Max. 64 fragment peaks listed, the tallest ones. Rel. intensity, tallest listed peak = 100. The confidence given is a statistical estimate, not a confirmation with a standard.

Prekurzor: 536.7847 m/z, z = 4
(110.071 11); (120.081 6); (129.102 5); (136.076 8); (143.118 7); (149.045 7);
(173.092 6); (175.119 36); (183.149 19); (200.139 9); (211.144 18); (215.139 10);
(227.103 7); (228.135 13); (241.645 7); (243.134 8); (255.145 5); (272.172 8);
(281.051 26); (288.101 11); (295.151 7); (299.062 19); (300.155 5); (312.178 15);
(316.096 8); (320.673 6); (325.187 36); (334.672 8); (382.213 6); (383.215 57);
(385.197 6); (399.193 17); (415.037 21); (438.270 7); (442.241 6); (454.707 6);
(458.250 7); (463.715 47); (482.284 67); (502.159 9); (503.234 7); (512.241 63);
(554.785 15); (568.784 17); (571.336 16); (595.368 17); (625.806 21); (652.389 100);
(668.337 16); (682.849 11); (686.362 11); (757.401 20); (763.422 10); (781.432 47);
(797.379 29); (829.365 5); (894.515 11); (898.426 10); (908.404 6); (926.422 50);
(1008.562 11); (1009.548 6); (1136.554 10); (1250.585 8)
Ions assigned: H immonium at 110.07 | y1 at 175.12 | PL-CO internal at 183.15 | LN-CO internal at 200.14 | PL internal at 211.14 | LE-CO internal at 215.14 | PE internal at 227.10 | LN internal at 228.14 | y4^2 at 241.65 | LE internal at 243.13 | y2-NH3 at 295.15 | LEG internal at 300.16 | y2 at 312.18 | PLN internal at 325.19 | b6^2 at 334.67 | y7-H2O^2 at 382.21 | y3 at 383.22 | b7^2 at 399.19 | PLNL internal at 438.27 | b4 at 442.24 | b8-H2O^2 at 454.71 | b8^2 at 463.72 | y4 at 482.28 | b9-H2O^2 at 503.23 | b9^2 at 512.24 | b10^2 at 568.78 | y5 at 595.37 | b11^2 at 625.81 | y6 at 652.39 | b6 at 668.34 | y7-H2O at 763.42 | y7 at 781.43 | b7 at 797.38 | y8 at 894.52 | a8 at 898.43 | b8-H2O at 908.40 | b8 at 926.42 | y9 at 1008.56 | b10 at 1136.55
Best hit: PSRTPEEEPLNLEGLVAHR (high, 99%)
Molecular formula: C92H150N28O31
Calculated monoisotopic mass: 2143.1022 Da
Mass error: +3.5 ppm
Intensity explained: 77%
Bond coverage: 14 of 18
Source protein: Tensin-1 (TNS1, Q9HBL0)
Species: Homo sapiens
Precursor neutral mass: 2143.110 Da

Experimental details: Sample source (organism): Homo sapiens. Conditions of this sample: clinical group: histologically normal; time: adult; material: gallbladder; extract: basic reversed-phase peptide fractionation; method: basic reversed-phase fractionation, LTQ Orbitrap Elite; fraction: 05. Peptide fragmentation: HCD.